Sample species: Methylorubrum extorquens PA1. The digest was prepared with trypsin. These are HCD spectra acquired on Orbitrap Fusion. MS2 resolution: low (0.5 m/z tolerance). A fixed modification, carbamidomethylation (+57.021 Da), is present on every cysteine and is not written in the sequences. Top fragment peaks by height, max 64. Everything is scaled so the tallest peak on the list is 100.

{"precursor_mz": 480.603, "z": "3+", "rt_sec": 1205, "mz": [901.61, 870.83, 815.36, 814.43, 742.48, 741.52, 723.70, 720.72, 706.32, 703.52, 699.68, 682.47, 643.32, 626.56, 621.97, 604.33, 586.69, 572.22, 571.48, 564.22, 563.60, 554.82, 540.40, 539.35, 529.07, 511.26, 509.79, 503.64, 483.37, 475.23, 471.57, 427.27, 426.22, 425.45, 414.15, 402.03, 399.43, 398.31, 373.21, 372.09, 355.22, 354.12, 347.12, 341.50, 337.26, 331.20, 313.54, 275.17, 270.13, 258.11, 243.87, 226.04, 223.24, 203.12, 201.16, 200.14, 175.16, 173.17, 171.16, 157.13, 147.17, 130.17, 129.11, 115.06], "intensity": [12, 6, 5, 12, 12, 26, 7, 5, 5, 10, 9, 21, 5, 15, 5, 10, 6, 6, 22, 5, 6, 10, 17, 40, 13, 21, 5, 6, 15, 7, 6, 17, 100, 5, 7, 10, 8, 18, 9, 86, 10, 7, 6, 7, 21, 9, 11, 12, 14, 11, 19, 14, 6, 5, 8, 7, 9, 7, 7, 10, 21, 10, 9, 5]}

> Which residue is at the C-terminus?
Lysine (K)

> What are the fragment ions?
y1-NH3	130.17
y1	147.17
y2-NH3	258.11
b5^2+	270.13
y2	275.17
b3-H2O	337.26
b3 or y3-NH3	355.22
y3	372.09
y3 M+1	373.21
b4	426.22
b4 M+1	427.27
y4-NH3	483.37
b5	539.35
b5 M+1	540.40
y5	571.48
b6	626.56
b7	741.52
b7 M+1	742.48
y7	814.43
y7 M+1	815.36
y8	901.61

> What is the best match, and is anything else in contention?
RVVAISDQAQPQK (99%)

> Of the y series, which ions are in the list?
y1, y2, y3, y5, y7 and y8.